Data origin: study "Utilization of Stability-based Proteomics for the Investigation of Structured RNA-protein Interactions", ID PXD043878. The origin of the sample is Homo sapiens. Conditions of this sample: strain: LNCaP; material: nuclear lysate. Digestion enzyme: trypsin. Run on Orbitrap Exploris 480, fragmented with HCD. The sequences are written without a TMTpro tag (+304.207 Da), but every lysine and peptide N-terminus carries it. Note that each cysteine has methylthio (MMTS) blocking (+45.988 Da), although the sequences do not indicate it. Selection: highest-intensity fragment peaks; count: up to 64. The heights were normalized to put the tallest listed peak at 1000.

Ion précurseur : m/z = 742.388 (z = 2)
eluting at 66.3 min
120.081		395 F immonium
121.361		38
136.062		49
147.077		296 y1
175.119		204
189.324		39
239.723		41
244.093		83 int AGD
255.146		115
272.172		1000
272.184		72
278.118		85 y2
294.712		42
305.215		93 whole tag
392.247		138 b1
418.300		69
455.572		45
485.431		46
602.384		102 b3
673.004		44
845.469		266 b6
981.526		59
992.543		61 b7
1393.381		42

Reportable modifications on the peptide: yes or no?
Nope.

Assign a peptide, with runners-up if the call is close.
SPLAGDFITMQ (confidence 0.99)